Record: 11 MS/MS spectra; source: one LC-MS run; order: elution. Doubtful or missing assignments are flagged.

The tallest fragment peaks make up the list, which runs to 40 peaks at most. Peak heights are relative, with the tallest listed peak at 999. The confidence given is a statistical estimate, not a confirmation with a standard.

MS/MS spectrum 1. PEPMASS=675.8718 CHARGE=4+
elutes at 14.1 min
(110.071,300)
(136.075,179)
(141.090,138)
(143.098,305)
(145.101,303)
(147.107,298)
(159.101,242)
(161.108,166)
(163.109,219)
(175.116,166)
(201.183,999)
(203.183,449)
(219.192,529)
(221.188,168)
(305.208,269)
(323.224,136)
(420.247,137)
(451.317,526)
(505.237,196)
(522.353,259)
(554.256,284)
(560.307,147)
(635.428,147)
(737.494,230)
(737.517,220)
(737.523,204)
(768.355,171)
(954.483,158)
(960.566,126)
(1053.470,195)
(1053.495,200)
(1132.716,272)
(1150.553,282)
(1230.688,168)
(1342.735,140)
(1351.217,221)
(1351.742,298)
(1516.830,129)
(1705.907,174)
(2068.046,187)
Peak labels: y1 = 175.116, y4 = 554.256, y6 = 768.355, y9 = 1053.495, y10 = 1150.553, b1 = 737.517, b6 = 1132.716, imm(Y) = 136.075
Ranking:
#1 [iTRAQ8plex]-K[iTRAQ8plex]PAGLGVSSSGPPSTVDSYER isolated at M+1 | very likely, 85%
Modifications: an iTRAQ 8-plex tag on the N-terminus and an iTRAQ 8-plex tag on K1 | Backbone bonds with an ion: 7 of 20 | Protein's organism: Arachis hypogaea | Measured neutral mass: 2699.458 Da (M+1 peak) | Order not fixed by the main ion series: P2-G6, V7-G11, P13-T15, V16-D17, S18-E20

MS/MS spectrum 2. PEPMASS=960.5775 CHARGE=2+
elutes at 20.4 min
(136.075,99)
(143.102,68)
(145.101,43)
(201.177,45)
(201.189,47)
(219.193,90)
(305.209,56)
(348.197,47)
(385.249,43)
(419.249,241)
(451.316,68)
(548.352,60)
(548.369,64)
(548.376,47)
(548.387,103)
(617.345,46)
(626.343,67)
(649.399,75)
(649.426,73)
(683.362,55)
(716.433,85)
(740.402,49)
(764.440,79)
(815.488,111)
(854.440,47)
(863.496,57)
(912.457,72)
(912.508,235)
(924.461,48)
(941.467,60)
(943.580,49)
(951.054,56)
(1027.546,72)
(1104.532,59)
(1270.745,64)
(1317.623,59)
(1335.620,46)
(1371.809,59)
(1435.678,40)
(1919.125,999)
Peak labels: y1 = 451.316, y2 = 548.369, y3 = 649.426, y4 = 764.440, y5 = 863.496, b1 = 419.249, b3 = 617.345, b4 = 716.433, b5 = 815.488, b9 = 1270.745, p-H2O^2 = 951.054, p = 1919.125, tag ion = 305.209
Ranking:
#1 [iTRAQ8plex]-NPTVVQIVDTPK[iTRAQ8plex] isolated at M+1 | near certain, 99%
Modifications: an iTRAQ 8-plex tag on the N-terminus and an iTRAQ 8-plex tag on K12 | Backbone bonds with an ion: 9 of 11 | Measured neutral mass: 1919.140 Da (M+1 peak) | Order not fixed by the main ion series: P2-T3, Q6-I7

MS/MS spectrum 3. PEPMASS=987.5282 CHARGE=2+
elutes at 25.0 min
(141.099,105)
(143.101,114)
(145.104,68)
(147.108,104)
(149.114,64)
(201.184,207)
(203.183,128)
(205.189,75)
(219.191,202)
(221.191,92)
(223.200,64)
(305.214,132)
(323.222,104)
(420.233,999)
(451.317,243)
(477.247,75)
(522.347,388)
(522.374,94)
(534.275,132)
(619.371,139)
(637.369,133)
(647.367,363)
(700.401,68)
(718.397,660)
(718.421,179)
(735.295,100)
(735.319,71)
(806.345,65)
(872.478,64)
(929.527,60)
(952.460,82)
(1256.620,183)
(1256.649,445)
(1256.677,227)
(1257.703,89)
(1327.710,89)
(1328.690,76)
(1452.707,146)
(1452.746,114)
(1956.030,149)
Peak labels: y1 = 451.317, y2 = 522.347, y9 = 1256.649, y10 = 1327.710, b1 = 420.233, b3 = 534.275, b4 = 647.367, b5 = 718.397, b7 = 872.478, b12 = 1452.707, y3-H2O = 619.371, b5-H2O = 700.401
Ranking:
#1 [iTRAQ8plex]-N[Deamidated]GGIAPGGFNFDAK[iTRAQ8plex] | near certain, 99%
Modifications: an iTRAQ 8-plex tag on the N-terminus, deamidation on N1 and an iTRAQ 8-plex tag on K14 | Backbone bonds with an ion: 7 of 13 | Measured neutral mass: 1973.042 Da | Order not fixed by the main ion series: P6-G7, G8-D12

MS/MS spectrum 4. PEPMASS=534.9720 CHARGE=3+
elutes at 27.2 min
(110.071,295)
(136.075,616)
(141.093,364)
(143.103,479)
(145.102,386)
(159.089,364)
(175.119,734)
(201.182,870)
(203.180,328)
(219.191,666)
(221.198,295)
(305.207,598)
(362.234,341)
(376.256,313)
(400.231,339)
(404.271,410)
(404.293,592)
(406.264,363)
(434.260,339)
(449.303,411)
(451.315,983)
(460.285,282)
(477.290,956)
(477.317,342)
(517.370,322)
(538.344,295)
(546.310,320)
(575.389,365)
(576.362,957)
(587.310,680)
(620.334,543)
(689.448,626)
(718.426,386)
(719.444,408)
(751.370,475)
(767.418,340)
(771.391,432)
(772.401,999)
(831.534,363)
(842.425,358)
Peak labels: y1 = 175.119, y7 = 771.391, y8 = 842.425, b1 = 406.264, b2 = 477.290, b3 = 576.362, b4 = 689.448, b6 = 831.534, a2 = 449.303, imm(W) = 159.089, y7 isotope = 772.401
Ranking:
#1 [iTRAQ8plex]-TAVLAAANPAWGR isolated at M+1 | near certain, 99%
Modifications: an iTRAQ 8-plex tag on the N-terminus | Backbone bonds with an ion: 7 of 12 | Measured neutral mass: 1601.894 Da (M+1 peak) | Order not fixed by the main ion series: A7-G12

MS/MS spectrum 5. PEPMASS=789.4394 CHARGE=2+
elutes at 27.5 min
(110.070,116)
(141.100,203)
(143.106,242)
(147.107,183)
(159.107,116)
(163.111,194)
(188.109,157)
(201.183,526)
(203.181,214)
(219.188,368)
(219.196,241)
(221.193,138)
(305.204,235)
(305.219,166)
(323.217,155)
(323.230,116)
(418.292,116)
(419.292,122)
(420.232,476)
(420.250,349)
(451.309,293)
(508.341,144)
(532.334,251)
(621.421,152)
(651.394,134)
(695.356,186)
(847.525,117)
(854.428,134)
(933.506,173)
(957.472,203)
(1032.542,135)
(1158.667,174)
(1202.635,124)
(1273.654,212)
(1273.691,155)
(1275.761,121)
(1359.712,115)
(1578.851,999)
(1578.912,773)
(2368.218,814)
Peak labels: y2 = 508.341, y3 = 621.421, y8 = 1158.667, b1 = 420.232, b4 = 695.356, b6 = 957.472
Ranking:
#1 [iTRAQ8plex]-N[Deamidated]GFAFDIGK[iTRAQ8plex] | toss-up, 55%
Measured neutral mass: 1576.864 Da

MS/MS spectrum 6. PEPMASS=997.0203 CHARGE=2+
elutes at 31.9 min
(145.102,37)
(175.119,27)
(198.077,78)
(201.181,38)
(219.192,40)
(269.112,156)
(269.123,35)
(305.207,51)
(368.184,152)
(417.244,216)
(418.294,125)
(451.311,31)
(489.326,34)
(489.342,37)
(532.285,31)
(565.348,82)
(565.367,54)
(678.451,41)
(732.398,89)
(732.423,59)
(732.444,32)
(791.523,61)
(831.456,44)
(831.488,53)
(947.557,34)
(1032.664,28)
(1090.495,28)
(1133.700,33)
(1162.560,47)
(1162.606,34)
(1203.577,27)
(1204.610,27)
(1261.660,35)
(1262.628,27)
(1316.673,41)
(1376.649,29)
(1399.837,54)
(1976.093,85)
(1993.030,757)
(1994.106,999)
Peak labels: y1 = 175.119, y3 = 417.244, y10 = 1162.560, y12 = 1376.649, b1 = 418.294, b2 = 489.342, b5 = 732.423, b6 = 831.488, p = 1993.030
Ranking:
#1 [iTRAQ8plex]-IAGADVPMPYAAN[Deamidated]LER | very likely, 85%
Modifications: an iTRAQ 8-plex tag on the N-terminus and deamidation on N13 | Backbone bonds with an ion: 7 of 15 | Measured neutral mass: 1992.026 Da | Order not fixed by the main ion series: G3-A4, P7-N13, L14-E15

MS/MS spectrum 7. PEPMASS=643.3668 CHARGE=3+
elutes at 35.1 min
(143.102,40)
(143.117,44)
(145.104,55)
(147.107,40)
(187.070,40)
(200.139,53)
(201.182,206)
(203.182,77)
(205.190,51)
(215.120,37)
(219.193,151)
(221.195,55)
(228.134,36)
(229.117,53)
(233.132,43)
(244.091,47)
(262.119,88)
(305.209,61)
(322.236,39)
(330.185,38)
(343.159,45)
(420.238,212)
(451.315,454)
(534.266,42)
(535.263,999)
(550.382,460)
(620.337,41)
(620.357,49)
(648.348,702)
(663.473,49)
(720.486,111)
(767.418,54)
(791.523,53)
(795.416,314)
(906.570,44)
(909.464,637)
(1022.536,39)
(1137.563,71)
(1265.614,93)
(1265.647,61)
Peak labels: y1 = 451.315, y2 = 550.382, y3 = 663.473, y4 = 720.486, y5 = 791.523, b1 = 420.238, b2 = 535.263, b3 = 648.348, b4 = 795.416, b5 = 909.464, b6 = 1022.536, b7 = 1137.563, b9 = 1265.614, a3 = 620.357, a4 = 767.418, internal-N[Deamidated]A = 187.070, internal-NI-CO = 200.139, internal-NI = 228.134, internal-DL = 229.117, internal-N[Deamidated]AG = 244.091, internal-FN = 262.119, internal-NIN[Deamidated] = 343.159, tag ion = 305.209
Ranking:
#1 [iTRAQ8plex]-DDLFNIN[Deamidated]AGIVK[iTRAQ8plex] | near certain, 99%
Modifications: an iTRAQ 8-plex tag on the N-terminus, deamidation on N7 and an iTRAQ 8-plex tag on K12 | Backbone bonds with an ion: 11 of 11 | Measured neutral mass: 1927.079 Da | Order not fixed by the main ion series: none

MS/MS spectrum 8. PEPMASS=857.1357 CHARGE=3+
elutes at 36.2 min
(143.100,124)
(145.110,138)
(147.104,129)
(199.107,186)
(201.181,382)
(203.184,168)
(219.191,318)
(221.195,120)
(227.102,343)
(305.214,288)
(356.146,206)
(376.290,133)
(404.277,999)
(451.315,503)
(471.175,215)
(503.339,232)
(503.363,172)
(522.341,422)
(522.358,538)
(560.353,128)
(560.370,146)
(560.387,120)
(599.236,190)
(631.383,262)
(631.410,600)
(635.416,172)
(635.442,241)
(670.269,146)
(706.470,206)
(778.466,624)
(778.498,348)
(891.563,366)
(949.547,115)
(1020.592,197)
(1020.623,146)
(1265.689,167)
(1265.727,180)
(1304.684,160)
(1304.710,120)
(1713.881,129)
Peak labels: y1 = 451.315, y2 = 522.358, y3 = 635.442, y4 = 706.470, y6 = 949.547, y9 = 1304.710, b1 = 404.277, b2 = 503.339, b3 = 560.370, b4 = 631.410, b5 = 778.466, b6 = 891.563, b7 = 1020.592, b10 = 1265.689, a1 = 376.290, internal-TP = 199.107, internal-PE = 227.102
Ranking:
#1 [iTRAQ8plex]-VVGAFLESGTPEEN[Deamidated]QAIAK[iTRAQ8plex] | likely, 65%
#2 [iTRAQ8plex]-VVGAFLESGTPEENQ[Deamidated]AIAK[iTRAQ8plex] | long shot, 30%
The doubt is over which residue is modified.
Protein's organism: Arachis hypogaea | Measured neutral mass: 2568.385 Da

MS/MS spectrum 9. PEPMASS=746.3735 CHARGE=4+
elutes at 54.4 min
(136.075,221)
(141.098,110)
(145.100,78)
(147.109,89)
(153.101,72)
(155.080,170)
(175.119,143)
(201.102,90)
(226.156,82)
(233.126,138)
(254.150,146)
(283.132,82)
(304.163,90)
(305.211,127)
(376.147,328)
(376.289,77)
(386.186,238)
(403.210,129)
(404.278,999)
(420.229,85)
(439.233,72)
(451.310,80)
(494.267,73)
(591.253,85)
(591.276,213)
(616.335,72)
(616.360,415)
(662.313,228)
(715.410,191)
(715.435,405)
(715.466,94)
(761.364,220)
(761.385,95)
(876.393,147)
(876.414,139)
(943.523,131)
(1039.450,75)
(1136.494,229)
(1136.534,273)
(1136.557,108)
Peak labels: y1 = 175.119, y3 = 403.210, y5 = 591.276, y6 = 662.313, y7 = 761.385, y8 = 876.414, y9 = 1039.450, y10 = 1136.534, b1 = 404.278, b3 = 616.360, b4 = 715.435, b6 = 943.523, y3-NH3 = 386.186, a1 = 376.289, internal-PG = 155.080, internal-PGV = 254.150, internal-PGVAGG = 439.233, imm(Y) = 136.075, tag ion = 305.211
Ranking:
#1 [iTRAQ8plex]-VPDVPMPGVAGGMFSVPYDVAGMPMR isolated at M+1 | very likely, 90%
Modifications: an iTRAQ 8-plex tag on the N-terminus | Backbone bonds with an ion: 12 of 25 | Protein's organism: Arachis hypogaea | Measured neutral mass: 2981.465 Da (M+1 peak) | Order not fixed by the main ion series: P2-D3, P5-M6, P7-V16, G22-M23, P24-M25

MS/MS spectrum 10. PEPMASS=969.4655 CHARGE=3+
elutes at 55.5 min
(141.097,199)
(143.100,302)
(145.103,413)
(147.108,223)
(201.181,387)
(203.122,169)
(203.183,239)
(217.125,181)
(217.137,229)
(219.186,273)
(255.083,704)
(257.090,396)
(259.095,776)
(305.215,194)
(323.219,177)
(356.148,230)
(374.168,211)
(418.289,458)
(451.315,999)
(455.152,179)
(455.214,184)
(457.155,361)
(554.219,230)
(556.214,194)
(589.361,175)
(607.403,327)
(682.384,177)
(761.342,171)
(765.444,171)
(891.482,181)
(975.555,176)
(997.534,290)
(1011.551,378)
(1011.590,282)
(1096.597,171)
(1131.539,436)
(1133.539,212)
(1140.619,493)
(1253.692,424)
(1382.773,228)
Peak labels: y1 = 451.315, b4 = 589.361, tag ion = 305.215
Ranking:
#1 [iTRAQ8plex]-AAAAAADDDDLDLFGDETEEDK[iTRAQ8plex] isolated at M+1 | toss-up, 55%
#2 [iTRAQ8plex]-SSRHPFSADDMDDEIDAFNK[iTRAQ8plex] isolated at M+1 | long shot, 5%
More than one sequence is compatible with the scan.
Measured neutral mass: 2905.375 Da (M+1 peak)

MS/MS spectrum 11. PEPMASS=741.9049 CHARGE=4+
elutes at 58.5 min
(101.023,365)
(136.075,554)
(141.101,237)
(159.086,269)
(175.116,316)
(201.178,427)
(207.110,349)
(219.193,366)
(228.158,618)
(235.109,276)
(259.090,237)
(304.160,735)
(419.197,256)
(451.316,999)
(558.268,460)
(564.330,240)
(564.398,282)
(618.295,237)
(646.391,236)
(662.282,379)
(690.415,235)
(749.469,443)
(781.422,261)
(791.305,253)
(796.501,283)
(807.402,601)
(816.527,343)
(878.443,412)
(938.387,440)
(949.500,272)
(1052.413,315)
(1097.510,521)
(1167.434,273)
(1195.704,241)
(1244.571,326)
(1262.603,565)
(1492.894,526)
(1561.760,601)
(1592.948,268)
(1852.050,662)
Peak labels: y1 = 175.116, y2 = 304.160, y7 = 807.402, y8 = 878.443, b8 = 1195.704, b10^2 = 690.415, b11 = 1492.894, b12^2 = 796.501, b14 = 1852.050, imm(Y) = 136.075
Ranking:
#1 [iTRAQ8plex]-EVLLTPTHLAIVMEYAAGGELFER isolated at M+1 | toss-up, 60%
Measured neutral mass: 2963.590 Da (M+1 peak)

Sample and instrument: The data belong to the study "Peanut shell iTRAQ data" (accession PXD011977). The analysed material came from Arachis hypogaea. Sample conditions: run type: fraction series; material: shell; extract: high-pH reversed-phase peptide fraction; itraq channels: mixed treatment conditions. The peptides come from proteins digested with trypsin. Instrument | TripleTOF 5600.